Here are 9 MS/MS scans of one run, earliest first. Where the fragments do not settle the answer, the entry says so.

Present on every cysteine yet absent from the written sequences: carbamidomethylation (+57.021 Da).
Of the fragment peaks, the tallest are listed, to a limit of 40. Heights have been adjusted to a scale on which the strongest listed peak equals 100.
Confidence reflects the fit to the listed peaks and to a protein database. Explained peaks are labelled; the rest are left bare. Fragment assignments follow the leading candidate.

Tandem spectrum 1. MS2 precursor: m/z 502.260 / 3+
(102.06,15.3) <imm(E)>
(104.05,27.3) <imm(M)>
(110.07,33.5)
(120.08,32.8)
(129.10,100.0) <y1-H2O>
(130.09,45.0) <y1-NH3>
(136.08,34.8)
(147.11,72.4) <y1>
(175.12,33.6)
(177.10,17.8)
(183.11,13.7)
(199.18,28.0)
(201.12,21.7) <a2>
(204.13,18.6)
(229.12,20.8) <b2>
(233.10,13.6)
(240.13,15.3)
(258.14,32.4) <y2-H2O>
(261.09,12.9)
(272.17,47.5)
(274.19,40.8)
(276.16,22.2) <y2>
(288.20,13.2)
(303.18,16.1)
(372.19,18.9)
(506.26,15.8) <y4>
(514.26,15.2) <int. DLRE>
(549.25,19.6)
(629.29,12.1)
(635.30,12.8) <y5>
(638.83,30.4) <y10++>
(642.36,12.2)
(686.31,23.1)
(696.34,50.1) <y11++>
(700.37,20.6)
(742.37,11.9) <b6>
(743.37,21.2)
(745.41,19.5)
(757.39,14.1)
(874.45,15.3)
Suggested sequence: LDLREDKEMVEK
Probability correct: 99%
PTMs: none
Monoisotopic mass: 1503.7603 Da
Source protein: Ras-related C3 botulinum toxin substrate 1 (DPMN_035436, A0A9D4MBW9)

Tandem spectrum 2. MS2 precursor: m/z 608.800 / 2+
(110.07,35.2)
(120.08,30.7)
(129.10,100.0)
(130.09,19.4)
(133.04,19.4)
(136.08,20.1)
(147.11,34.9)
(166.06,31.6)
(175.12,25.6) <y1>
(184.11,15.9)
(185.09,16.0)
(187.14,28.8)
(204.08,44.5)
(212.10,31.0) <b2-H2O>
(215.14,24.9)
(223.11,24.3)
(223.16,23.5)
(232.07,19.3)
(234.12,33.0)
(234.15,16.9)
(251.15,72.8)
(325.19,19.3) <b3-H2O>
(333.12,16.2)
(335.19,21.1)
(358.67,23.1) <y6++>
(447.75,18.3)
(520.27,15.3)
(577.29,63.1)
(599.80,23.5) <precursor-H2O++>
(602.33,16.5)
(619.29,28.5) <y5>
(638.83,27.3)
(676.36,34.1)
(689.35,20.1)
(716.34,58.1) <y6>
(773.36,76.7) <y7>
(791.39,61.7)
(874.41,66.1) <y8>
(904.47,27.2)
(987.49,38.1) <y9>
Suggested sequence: QTLTGPPESMR
Probability correct: 99%
PTMs: none
Monoisotopic mass: 1215.5918 Da
Source protein: Eukaryotic translation initiation factor 3 subunit C (DPMN_006469, A0A9D4MRZ6)
Likely interfering peptide: LHGGKPANFLDVGGGATSK, 3+, precursor 609.32. Ions: 147.11: y1 | 234.15: y2 | 251.15: b2 | 335.19: y3 | 520.27: y6 | 577.29: y7 | 676.36: y8 | 791.39: y9 | 904.47: y10

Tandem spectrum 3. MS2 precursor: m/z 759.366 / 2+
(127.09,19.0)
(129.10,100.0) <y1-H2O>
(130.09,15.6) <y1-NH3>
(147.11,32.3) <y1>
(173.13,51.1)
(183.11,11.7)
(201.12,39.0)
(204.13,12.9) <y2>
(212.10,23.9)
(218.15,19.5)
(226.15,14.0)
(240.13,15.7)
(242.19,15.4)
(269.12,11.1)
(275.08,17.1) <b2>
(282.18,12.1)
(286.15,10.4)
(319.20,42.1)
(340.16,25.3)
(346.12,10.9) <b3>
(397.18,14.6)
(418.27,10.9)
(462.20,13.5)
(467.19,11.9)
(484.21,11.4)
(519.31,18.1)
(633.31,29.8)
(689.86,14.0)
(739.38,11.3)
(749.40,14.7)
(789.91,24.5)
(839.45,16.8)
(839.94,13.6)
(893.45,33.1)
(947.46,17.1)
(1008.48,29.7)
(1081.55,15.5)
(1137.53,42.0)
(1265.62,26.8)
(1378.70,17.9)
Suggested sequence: CNAPKPGMLDMVGK
Probability correct: 90%
PTMs: only the fixed ones
Monoisotopic mass: 1516.7200 Da

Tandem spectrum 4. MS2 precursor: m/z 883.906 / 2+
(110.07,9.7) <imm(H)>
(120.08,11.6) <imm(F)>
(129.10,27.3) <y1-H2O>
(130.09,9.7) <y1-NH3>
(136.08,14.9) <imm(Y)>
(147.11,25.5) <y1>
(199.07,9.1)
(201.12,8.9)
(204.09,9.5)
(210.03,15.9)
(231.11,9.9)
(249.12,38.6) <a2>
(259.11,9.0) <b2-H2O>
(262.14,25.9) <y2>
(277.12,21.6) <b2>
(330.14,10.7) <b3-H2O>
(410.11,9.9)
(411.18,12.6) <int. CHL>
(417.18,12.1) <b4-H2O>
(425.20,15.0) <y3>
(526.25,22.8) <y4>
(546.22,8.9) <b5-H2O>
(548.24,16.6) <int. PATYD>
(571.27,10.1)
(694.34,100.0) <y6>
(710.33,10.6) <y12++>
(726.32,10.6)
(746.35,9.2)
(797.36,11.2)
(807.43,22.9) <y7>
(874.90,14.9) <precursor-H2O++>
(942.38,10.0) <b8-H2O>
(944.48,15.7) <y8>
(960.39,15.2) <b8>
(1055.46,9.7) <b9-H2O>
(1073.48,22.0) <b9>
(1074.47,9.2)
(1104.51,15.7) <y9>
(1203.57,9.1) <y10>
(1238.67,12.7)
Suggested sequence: EFASEVCHLPATYDK
Probability correct: 99%
PTMs: only the fixed ones
Monoisotopic mass: 1765.7981 Da
Source protein: MACPF domain-containing protein (DPMN_079745, A0A9D3YV13)

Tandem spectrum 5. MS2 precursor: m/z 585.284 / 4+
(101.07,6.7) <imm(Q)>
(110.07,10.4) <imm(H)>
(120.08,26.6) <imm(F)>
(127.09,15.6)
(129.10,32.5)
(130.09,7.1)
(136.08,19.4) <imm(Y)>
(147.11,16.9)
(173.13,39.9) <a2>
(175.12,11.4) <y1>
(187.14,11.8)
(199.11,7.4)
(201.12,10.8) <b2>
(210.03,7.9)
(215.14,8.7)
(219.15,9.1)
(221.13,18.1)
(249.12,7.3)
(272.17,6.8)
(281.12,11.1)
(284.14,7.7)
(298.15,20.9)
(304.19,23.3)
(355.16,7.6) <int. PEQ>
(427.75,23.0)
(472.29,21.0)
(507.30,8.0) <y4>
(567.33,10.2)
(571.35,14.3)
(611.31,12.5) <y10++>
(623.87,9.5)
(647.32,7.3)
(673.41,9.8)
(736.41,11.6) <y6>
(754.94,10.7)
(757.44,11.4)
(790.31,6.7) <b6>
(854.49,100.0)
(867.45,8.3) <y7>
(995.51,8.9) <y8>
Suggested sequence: SLYEHCIITPEQMTQGFKR
Probability correct: 90%
PTMs: only the fixed ones
Monoisotopic mass: 2337.1246 Da
Source protein: Programmed cell death protein 4 (DPMN_027313, A0A9D4LV15)

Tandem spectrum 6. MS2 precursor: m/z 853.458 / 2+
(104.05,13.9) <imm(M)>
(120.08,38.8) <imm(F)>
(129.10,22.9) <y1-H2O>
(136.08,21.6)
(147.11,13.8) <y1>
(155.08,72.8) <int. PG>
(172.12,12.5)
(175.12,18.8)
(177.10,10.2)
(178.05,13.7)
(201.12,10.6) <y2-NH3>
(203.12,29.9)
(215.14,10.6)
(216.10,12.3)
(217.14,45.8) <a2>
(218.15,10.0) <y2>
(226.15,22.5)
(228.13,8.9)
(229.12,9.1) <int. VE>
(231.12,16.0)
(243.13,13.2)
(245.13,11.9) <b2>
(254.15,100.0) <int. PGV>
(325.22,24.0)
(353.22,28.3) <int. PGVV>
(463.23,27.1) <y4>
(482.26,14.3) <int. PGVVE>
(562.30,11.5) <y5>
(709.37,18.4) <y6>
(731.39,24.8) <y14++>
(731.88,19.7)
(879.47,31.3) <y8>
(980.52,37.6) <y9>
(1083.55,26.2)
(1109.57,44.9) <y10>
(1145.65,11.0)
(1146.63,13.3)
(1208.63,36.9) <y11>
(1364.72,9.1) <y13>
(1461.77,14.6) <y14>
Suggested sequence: MIPGVVETGLFVNMAK
Probability correct: 99%
PTMs: none
Monoisotopic mass: 1704.8943 Da
Source protein: ribose-5-phosphate isomerase (DPMN_160412, A0A9D4IQ37)

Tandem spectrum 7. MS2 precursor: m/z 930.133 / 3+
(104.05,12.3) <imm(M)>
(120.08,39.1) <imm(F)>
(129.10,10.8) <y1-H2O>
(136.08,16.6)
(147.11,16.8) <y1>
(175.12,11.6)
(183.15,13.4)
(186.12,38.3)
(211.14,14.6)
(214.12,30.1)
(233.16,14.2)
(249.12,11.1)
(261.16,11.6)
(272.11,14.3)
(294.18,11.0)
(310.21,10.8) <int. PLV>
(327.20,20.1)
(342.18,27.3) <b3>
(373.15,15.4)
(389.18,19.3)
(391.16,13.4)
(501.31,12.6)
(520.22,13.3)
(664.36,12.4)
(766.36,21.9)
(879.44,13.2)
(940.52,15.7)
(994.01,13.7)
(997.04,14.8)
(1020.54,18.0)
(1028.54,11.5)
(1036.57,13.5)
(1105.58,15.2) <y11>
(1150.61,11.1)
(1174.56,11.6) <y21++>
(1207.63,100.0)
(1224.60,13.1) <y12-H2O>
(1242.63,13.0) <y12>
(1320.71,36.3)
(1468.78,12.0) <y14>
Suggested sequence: MPLVDTSQDWFLLHAEETSAGTVLK
Probability correct: 90%
PTMs: none
Monoisotopic mass: 2787.3789 Da

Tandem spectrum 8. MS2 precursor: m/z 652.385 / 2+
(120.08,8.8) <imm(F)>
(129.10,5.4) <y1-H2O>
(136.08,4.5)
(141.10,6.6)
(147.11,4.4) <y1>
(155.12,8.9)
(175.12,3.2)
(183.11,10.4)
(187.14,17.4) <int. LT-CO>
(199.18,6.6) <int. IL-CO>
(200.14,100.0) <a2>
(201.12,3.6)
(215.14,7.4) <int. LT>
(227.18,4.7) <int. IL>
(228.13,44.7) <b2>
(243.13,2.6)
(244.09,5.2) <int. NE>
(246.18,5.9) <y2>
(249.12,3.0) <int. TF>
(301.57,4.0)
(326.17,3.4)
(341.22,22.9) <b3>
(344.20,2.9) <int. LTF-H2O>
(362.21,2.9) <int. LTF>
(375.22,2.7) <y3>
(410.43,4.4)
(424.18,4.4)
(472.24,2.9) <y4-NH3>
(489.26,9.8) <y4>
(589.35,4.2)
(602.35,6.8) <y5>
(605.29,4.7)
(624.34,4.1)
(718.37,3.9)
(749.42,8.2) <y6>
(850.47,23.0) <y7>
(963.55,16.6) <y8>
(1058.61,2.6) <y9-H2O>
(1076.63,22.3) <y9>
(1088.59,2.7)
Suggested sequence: NILLTFLNEVK
Probability correct: 99%
PTMs: none
Monoisotopic mass: 1302.7547 Da

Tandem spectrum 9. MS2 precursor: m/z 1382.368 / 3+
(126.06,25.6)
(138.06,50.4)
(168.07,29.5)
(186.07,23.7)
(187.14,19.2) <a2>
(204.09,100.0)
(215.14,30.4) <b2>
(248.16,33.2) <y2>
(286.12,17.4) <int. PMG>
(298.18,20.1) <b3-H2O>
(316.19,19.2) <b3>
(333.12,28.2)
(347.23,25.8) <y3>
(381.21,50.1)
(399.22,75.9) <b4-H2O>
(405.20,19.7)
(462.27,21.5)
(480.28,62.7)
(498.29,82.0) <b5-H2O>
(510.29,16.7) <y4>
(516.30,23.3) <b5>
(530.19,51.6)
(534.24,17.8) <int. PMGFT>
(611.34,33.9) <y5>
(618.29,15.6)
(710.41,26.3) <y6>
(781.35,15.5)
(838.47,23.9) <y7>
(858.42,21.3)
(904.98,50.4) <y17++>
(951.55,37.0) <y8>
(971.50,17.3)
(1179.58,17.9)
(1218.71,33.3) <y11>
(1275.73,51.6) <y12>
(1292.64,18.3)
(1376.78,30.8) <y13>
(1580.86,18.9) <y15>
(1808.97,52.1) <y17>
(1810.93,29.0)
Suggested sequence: TLTTVPDM[+15.9949]GEPSLTLYTAMGQIPMGFTGPAVLQVTYVTK
Probability correct: 55%
Lower-ranked matches: TLTTVPDMGEPSLTLYTAM[+15.9949]GQIPMGFTGPAVLQVTYVTK, probability 35%
Too few site-determining ions to place the modification firmly.
Source protein: Uncharacterized protein (DPMN_097920, A0A9D4LBC7)

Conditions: Species sampled: Dreissena rostriformis bugensis. Sample details: material: digestive gland. The peptides result from digestion with trypsin. The instrument in this experiment was Q Exactive HF-X.